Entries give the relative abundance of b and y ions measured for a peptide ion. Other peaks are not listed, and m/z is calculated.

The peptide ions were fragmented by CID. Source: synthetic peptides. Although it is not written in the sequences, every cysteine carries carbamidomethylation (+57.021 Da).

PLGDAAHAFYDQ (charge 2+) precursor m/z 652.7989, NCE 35
211.1441	6 [b2]
262.1034	21 [y2]
268.1656	2 [b3]
331.6665	2 [b7^2]
367.1850	3 [b8^2]
383.1925	18 [b4]
425.1667	25 [y3]
426.1878	10 [y7^2]
440.7192	9 [b9^2]
454.2296	3 [b5]
522.2509	9 [b10^2]
525.2667	9 [b6]
572.2351	19 [y4]
579.7643	100 [b11^2]
604.2725	2 [y11^2]
643.2722	27 [y5]
662.3256	20 [b7]
733.3628	36 [b8]
780.3311	17 [y6]
851.3682	8 [y7]
880.4312	63 [b9]
922.4053	16 [y8]
1037.4323	4 [y9]
1043.4945	52 [b10]
1094.4537	44 [y10]
1158.5215	57 [b11]
1207.5378	5 [y11]

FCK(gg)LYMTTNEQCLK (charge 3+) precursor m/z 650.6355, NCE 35
260.1969	7 [y2]
274.6467	3 [y4^2]
308.1064	19 [b2]
339.1680	3 [y5^2]
396.1895	8 [y6^2]
413.6995	4 [b5^2]
420.2275	32 [y3]
446.7133	18 [y7^2]
479.2197	44 [b6^2]
497.2371	36 [y8^2]
529.7435	33 [b7^2]
548.2861	56 [y4]
550.2442	17 [b3]
562.7574	42 [y9^2]
580.2674	28 [b8^2]
637.2888	10 [b9^2]
644.2890	8 [y10^2]
663.3283	20 [b4]
677.3287	54 [y5]
700.8311	13 [y11^2]
701.8101	36 [b10^2]
765.8394	24 [b11^2]
791.3716	100 [y6]
821.9000	52 [y12^2]
826.3916	38 [b5]
845.8547	11 [b12^2]
892.4193	62 [y7]
901.9153	9 [y13^2]
902.3968	31 [b13^2]
957.4321	37 [b6]
993.4670	44 [y8]
1058.4797	16 [b7]
1124.5074	9 [y9]
1159.5275	4 [b8]
1287.5708	1 [y10]

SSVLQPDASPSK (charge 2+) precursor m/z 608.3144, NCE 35
274.1397	11 [b3]
331.1976	7 [y3]
387.2238	18 [b4]
415.2061	1 [y8^2]
418.2296	9 [y4]
471.7482	3 [y9^2]
489.2667	2 [y5]
515.2824	37 [b5]
521.2824	12 [y10^2]
564.7984	2 [y11^2]
701.3464	100 [y7]
727.3621	1 [b7]
798.3992	6 [b8]
829.4050	31 [y8]
885.4312	8 [b9]
942.4891	18 [y9]
1041.5575	1 [y10]
1069.5160	2 [b11]

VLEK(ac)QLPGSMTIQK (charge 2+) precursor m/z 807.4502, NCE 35
275.1714	2 [y2]
388.2554	1 [y3]
489.3031	4 [y4]
512.3079	5 [b4]
620.3436	3 [y5]
636.8527	7 [y11^2]
640.3665	10 [b5]
701.3740	6 [y12^2]
707.3756	2 [y6]
753.4505	44 [b6]
757.9160	2 [y13^2]
764.3971	4 [y7]
850.5033	1 [b7]
861.4499	100 [y8]
907.5247	1 [b8]
974.5339	21 [y9]
994.5568	2 [b9]
1102.5925	12 [y10]
1125.5973	3 [b10]
1226.6449	2 [b11]
1272.6980	3 [y11]
1339.7290	5 [b12]
1401.7406	1 [y12]
1467.7876	3 [b13]

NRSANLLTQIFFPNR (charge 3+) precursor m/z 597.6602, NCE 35
175.1190	1 [y1]
267.1452	3 [y4^2]
271.1513	1 [b2]
272.1353	1 [b5^2]
289.1619	1 [y2]
340.6794	1 [y5^2]
385.2194	6 [b7^2]
386.2146	36 [y3]
397.2214	5 [y6^2]
429.2205	2 [b4]
435.7432	8 [b8^2]
461.2507	6 [y7^2]
499.7725	28 [b9^2]
511.7745	19 [y8^2]
533.2831	68 [y4]
543.2634	5 [b5]
556.3146	75 [b10^2]
568.3166	5 [y9^2]
624.8586	2 [y10^2]
629.8488	79 [b11^2]
656.3475	5 [b6]
680.3515	100 [y5]
681.8801	40 [y11^2]
703.3830	48 [b12^2]
717.3986	3 [y12^2]
751.9094	4 [b13^2]
760.9146	7 [y13^2]
769.4315	12 [b7]
793.4355	15 [y6]
808.9308	4 [b14^2]
838.9652	3 [y14^2]
870.4792	5 [b8]
921.4941	5 [y7]
998.5378	8 [b9]
1022.5418	4 [y8]
1111.6218	2 [b10]

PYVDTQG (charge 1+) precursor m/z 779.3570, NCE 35
261.1234	15 [b2]
305.1456	4 [y3]
360.1918	21 [b3]
420.1725	5 [y4]
475.2187	95 [b4]
519.2409	13 [y5]
576.2664	40 [b5]
682.3043	3 [y6]
704.3250	100 [b6]

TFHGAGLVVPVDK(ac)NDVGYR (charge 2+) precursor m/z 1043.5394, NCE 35
386.1823	3 [b3]
395.2037	3 [y3]
443.2037	2 [b4]
494.2722	8 [y4]
514.2408	7 [b5]
571.2623	3 [b6]
609.2991	1 [y5]
684.3464	15 [b7]
723.3420	2 [y6]
739.3936	1 [b14^2]
783.4148	34 [b8]
850.9520	1 [y16^2]
882.4832	64 [b9]
893.4476	17 [y7]
919.4814	38 [y17^2]
979.5359	2 [b10]
993.0156	1 [y18^2]
1008.4745	6 [y8]
1078.6044	2 [b11]
1107.5430	1 [y9]
1193.6313	7 [b12]
1204.5957	100 [y10]
1303.6641	40 [y11]
1363.7368	1 [b13]
1402.7325	19 [y12]
1515.8165	3 [y13]
1572.8380	8 [y14]
1592.8068	5 [b15]
1643.8751	3 [y15]
1691.8751	2 [b16]
1700.8966	7 [y16]
1911.9600	1 [b18]

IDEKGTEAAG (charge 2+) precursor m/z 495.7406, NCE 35
147.0764	3 [y2]
218.1135	3 [y3]
229.1183	9 [b2]
272.1423	1 [b5^2]
347.1561	3 [y4]
358.1609	5 [b3]
381.6851	1 [y8^2]
387.1874	3 [b7^2]
422.7060	19 [b8^2]
439.1985	2 [y9^2]
448.2038	3 [y5]
458.2245	100 [b9^2]
486.2558	25 [b4]
505.2253	1 [y6]
543.2773	5 [b5]
633.3203	6 [y7]
644.3250	6 [b6]
762.3629	18 [y8]
773.3676	12 [b7]
844.4047	36 [b8]
877.3898	9 [y9]

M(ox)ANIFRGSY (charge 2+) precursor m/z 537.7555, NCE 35
182.0812	17 [y1]
219.0798	29 [b2]
241.6215	1 [y4^2]
269.1132	8 [y2]
315.1557	2 [y5^2]
326.1347	6 [y3]
333.1227	20 [b3]
375.1918	3 [b6^2]
403.7025	2 [b7^2]
428.7192	5 [y7^2]
446.2068	45 [b4]
447.2185	45 [b8^2]
464.2378	2 [y8^2]
482.2358	25 [y4]
593.2752	8 [b5]
629.3042	100 [y5]
742.3882	39 [y6]
749.3763	16 [b6]
806.3978	7 [b7]
856.4312	50 [y7]
893.4298	25 [b8]
927.4683	5 [y8]

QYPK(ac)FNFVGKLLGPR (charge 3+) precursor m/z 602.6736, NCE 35
272.1717	3 [y2]
292.1292	3 [b2]
329.1932	18 [y3]
370.7425	5 [y7^2]
420.2767	3 [y8^2]
442.2773	10 [y4]
493.8109	5 [y9^2]
550.8324	15 [y10^2]
555.3613	10 [y5]
624.3666	25 [y11^2]
709.4194	5 [y12^2]
740.4777	10 [y7]
757.9457	100 [y13^2]
839.5461	3 [y8]

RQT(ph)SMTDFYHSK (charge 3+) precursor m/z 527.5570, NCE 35
186.1055	14 [y3^2]
233.5941	2 [b3^2]
234.1448	25 [y2]
267.6372	12 [y4^2]
277.1101	4 [b4^2]
285.1670	56 [b2]
341.1714	68 [y5^2]
342.6304	8 [b5^2]
371.2037	30 [y3]
393.1542	37 [b6^2]
398.6848	44 [y6^2]
449.2087	100 [y7^2]
450.6677	14 [b7^2]
466.1810	26 [b3]
514.7289	19 [y8^2]
534.2671	40 [y4]
553.2130	32 [b4]
558.2449	37 [y9^2]
605.7336	5 [b9^2]
648.7520	3 [y10^2]
674.2630	33 [b10^2]
681.3355	60 [y5]
684.2535	49 [b5]
712.7812	5 [y11^2]
717.7791	19 [b11^2]
785.3011	5 [b6]
796.3624	70 [y6]
897.4101	43 [y7]
900.3281	29 [b7]
1047.3965	4 [b8]
1210.4598	3 [b9]

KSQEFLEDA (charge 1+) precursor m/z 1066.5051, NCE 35
344.1928	2 [b3]
473.2354	8 [b4]
594.2770	1 [y5]
620.3038	10 [b5]
733.3879	35 [b6]
851.3781	5 [y7]
862.4305	51 [b7]
938.4102	6 [y8]
977.4575	100 [b8]

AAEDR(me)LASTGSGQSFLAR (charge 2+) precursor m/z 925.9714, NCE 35
359.2401	2 [y3]
387.1510	1 [b4]
465.2380	1 [b9^2]
506.3085	2 [y4]
557.2678	3 [b5]
593.3406	3 [y5]
670.3519	2 [b6]
673.3207	1 [b14^2]
721.3992	2 [y6]
732.8995	100 [y14^2]
741.3890	5 [b7]
778.4206	4 [y7]
790.4130	65 [y15^2]
828.4210	3 [b8]
854.9343	3 [y16^2]
865.4526	5 [y8]
890.4528	3 [y17^2]
929.4687	1 [b9]
986.4902	2 [b10]
1023.5218	11 [y10]
1073.5222	2 [b11]
1110.5538	21 [y11]
1130.5437	2 [b12]
1181.5909	23 [y12]
1258.6022	4 [b13]
1294.6750	22 [y13]
1345.6343	3 [b14]
1464.7917	1 [y14]
1492.7026	2 [b15]
1605.7867	2 [b16]
1676.8239	10 [b17]